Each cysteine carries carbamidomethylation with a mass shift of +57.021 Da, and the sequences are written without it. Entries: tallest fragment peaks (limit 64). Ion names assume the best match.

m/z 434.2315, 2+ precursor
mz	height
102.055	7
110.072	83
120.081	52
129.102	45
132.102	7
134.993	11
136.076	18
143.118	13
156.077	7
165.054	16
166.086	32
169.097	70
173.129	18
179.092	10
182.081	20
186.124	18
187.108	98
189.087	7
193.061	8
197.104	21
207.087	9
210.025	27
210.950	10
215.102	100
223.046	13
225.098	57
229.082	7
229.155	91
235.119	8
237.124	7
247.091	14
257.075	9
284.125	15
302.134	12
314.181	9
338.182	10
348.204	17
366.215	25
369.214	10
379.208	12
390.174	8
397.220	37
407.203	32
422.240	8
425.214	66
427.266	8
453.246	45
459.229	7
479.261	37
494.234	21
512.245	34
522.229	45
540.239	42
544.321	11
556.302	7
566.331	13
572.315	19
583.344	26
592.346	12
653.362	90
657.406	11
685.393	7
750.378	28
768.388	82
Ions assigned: H immonium 110.072 | y1 132.102 | a2 187.108 | SH-CO internal 197.104 | SH-H2O internal 207.087 | b2 215.102 | SH internal 225.098 | y2 229.155 | HP internal 235.119 | b3-H2O 284.125 | b3 302.134 | ISH internal 338.182 | y3-H2O 348.204 | y3 366.215 | SISH internal 425.214 | y4 453.246 | y5 566.331 | y6 653.362 | y7-H2O 750.378 | y7 768.388
What it could be:
  VDSISHPL [near certain]
Modified residues: none
Formula: C38H62N10O13
Intensity explained: 51%
Bonds covered: 7 of 7
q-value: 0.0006
Protein: Norrin (NDP, Q00604)
Precursor neutral mass: 866.448 Da
Order not fixed by the main ion series: none

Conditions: The sample is from Homo sapiens. Experimental condition: material: prefrontal cortex, sarkosyl-insoluble filament extract; clinical group: FTLD-TDP type C; extract: sarkosyl-insoluble, chymotrypsin digest; fraction: 1. enzyme=chymotrypsin. Acquisition details: instrument Q Exactive Plus, fragmentation HCD.